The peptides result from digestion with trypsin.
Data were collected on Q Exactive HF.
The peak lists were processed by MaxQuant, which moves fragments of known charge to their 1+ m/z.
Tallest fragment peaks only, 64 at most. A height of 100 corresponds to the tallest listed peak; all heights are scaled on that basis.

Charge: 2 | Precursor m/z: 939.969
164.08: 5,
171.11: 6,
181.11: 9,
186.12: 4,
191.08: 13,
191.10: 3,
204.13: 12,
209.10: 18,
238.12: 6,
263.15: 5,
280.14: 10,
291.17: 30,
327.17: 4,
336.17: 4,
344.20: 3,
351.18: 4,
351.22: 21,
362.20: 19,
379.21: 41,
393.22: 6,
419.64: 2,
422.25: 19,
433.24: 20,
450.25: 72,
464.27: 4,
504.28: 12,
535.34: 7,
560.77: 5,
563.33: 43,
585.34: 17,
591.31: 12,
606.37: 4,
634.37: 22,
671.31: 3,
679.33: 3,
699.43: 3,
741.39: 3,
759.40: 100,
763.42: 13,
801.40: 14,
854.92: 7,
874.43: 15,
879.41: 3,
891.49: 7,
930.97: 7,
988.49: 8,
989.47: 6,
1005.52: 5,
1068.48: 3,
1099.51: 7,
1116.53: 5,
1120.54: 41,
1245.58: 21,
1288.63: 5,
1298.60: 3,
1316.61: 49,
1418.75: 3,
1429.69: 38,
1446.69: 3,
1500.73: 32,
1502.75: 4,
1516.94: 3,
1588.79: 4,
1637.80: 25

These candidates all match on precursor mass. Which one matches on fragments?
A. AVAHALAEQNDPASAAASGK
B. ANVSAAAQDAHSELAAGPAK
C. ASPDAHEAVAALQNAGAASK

AVAHALAEQNDPASAAASGK, listed as A.

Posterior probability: 99%
What each peak is: y2 +GK at 204.13, y3 +S at 291.17, y4 +A at 362.20, y5 +A at 433.24, y6 +A at 504.28, y7 +S at 591.31, y9 +PA at 759.40, y10 +D at 874.43, y12 +QN at 1116.53, y13 +E at 1245.58, y14 +A at 1316.61, y15 +L at 1429.69, y16 +A at 1500.73, y17 +H at 1637.80, y18(2+) +A at 854.92, b2 +AV at 171.11, b4 +AH at 379.21, b5 +A at 450.25, b6 +L at 563.33, b7 +A at 634.37, b8 +E at 763.42, b10 +QN at 1005.52, b11 +D at 1120.54, b11(2+) at 560.77, b13 +PA at 1288.63, b15 +SA at 1446.69, b17 +AA at 1588.79, y2-18 at 186.12, y4-18 at 344.20, y9-18 at 741.39, y12-17 at 1099.51, y14-18 at 1298.60, b14-18(2+) at 679.33, a4 at 351.22, a5 at 422.25, a6 at 535.34, a7 at 606.37, prec-18(2+) at 930.97, int AH-28 at 181.11, int AH at 209.10, int AHA at 280.14, int PASA at 327.17, int AHAL at 393.22